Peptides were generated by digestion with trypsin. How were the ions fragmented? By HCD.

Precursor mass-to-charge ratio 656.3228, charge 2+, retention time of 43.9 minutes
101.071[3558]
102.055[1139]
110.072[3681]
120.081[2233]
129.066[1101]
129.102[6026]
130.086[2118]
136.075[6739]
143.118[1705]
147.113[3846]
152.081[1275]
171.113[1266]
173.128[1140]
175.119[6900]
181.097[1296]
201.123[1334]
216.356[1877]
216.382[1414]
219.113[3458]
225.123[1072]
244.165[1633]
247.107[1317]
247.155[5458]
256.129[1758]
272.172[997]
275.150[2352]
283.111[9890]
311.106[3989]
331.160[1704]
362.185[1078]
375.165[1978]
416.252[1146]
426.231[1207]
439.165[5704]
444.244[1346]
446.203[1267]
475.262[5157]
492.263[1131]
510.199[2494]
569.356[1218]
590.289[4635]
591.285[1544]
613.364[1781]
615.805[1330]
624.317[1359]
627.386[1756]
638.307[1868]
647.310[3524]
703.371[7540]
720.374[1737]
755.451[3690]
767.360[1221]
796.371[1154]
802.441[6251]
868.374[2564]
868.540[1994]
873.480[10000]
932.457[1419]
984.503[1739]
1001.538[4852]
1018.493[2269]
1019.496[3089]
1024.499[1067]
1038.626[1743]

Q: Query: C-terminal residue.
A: R, that is, arginine.

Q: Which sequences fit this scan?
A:
* M(ox)YQAVLDATQR (near certain)

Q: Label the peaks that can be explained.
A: 101.071 (Q immonium), 136.075 (Y immonium), 143.118 (int AV-CO), 171.113 (int AV), 175.119 (y1), 247.107 (b2-CH4SO), 283.111 (a2), 311.106 (b2), 375.165 (b3-CH4SO), 439.165 (b3), 446.203 (b4-CH4SO), 475.262 (y4), 492.263 (y9-H2O++), 510.199 (b4), 590.289 (y5), 647.310 (precursor-H2O++), 703.371 (y6), 802.441 (y7), 873.480 (y8), 984.503 (y9-NH3), 1001.538 (y9)

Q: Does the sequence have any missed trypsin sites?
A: Missed cleavages: none.

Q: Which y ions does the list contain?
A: y1, y4, y5, y6, y7, y8 and y9.